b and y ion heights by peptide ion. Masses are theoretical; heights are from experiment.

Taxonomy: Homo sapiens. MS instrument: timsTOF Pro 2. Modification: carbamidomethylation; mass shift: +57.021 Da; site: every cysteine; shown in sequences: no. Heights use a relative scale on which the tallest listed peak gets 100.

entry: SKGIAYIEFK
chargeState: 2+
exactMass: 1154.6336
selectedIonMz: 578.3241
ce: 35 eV
mz: [294.181, 386.240, 423.224, 536.308, 620.340, 699.371, 770.408, 862.467, 883.492, 940.514, 1009.535]
intensity: [82.2, 40.2, 90.7, 84.1, 62.6, 34.6, 98.1, 52.3, 58.9, 100.0, 47.7]
ann: ["y2", "b4", "y3", "y4", "b6", "y5", "y6", "b8", "y7", "y8", "b9"]

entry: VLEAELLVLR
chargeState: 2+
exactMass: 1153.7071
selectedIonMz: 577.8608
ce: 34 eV
mz: [288.203, 342.202, 387.271, 413.239, 500.355, 542.282, 613.440, 655.366, 742.482, 768.450, 813.519, 942.562, 1055.646]
intensity: [38.5, 83.6, 51.7, 69.7, 41.8, 67.2, 95.1, 29.5, 95.1, 50.0, 100.0, 98.3, 42.6]
ann: ["y2", "b3", "y3", "b4", "y4", "b5", "y5", "b6", "y6", "b7", "y7", "y8", "y9"]

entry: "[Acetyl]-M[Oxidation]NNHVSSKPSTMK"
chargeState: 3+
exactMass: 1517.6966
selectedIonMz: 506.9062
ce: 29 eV
mz: [433.226, 551.290, 563.286, 665.333, 691.381, 778.413, 828.331, 865.445, 964.513, 1101.572]
intensity: [100.0, 57.4, 78.7, 50.9, 56.5, 47.2, 8.3, 56.5, 28.7, 42.6]
ann: ["y8(2+)", "y10(2+)", "y5", "y12(2+)", "y6", "y7", "b7", "y8", "y9", "y10"]

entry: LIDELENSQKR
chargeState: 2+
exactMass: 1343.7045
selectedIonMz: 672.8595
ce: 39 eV
mz: [227.175, 303.214, 342.202, 471.245, 518.305, 632.347, 713.372, 761.390, 874.474, 914.447, 1003.517, 1118.544, 1231.628]
intensity: [97.1, 52.9, 100.0, 44.2, 83.6, 74.0, 45.2, 95.2, 75.0, 57.7, 58.6, 77.9, 78.9]
ann: ["b2", "y2", "b3", "b4", "y4", "y5", "b6", "y6", "y7", "b8", "y8", "y9", "y10"]

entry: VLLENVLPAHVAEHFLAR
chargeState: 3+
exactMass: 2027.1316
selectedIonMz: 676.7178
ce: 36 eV
mz: [213.160, 326.244, 359.240, 455.286, 506.309, 540.291, 569.329, 575.809, 593.353, 624.336, 643.367, 668.398, 680.878, 730.412, 772.410, 781.482, 787.434, 843.447, 851.955, 908.497, 942.516, 949.572, 1079.574, 1150.612, 1247.664]
intensity: [57.0, 55.8, 24.9, 33.3, 18.2, 57.6, 46.1, 7.9, 56.3, 86.1, 30.9, 29.1, 100.0, 41.2, 27.9, 32.7, 70.3, 32.7, 67.3, 51.5, 26.7, 39.4, 10.9, 27.9, 28.5]
ann: ["b2", "b3", "y3", "b4", "y4", "y9(2+)", "b5", "y10(2+)", "b11(2+)", "y11(2+)", "y5", "b6", "y12(2+)", "y13(2+)", "y6", "b7", "y14(2+)", "y7", "y15(2+)", "y16(2+)", "y8", "b9", "y9", "y10", "y11"]

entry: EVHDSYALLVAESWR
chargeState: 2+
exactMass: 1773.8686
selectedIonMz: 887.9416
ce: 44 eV
mz: [229.118, 361.198, 366.177, 481.204, 568.236, 577.273, 648.310, 731.299, 747.378, 802.337, 860.462, 973.547, 1028.505, 1044.584, 1127.573, 1198.610, 1207.647, 1294.679, 1409.706]
intensity: [98.8, 42.8, 67.9, 52.4, 72.6, 81.0, 26.2, 79.8, 64.3, 96.4, 23.8, 38.1, 10.7, 73.8, 60.7, 67.9, 85.7, 100.0, 31.0]
ann: ["b2", "y2", "b3", "b4", "b5", "y4", "y5", "b6", "y6", "b7", "y7", "y8", "b9", "y9", "b10", "b11", "y10", "y11", "y12"]

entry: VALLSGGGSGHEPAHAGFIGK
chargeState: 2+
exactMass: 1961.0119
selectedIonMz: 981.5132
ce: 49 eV
mz: [317.218, 729.404, 799.431, 897.494, 1026.537, 1163.596, 1233.622, 1421.692, 1478.714, 1565.745]
intensity: [66.4, 18.3, 17.3, 52.9, 100.0, 54.8, 26.0, 24.0, 38.5, 39.4]
ann: ["y3", "y7", "b10", "y9", "y10", "y11", "b14", "y15", "y16", "y17"]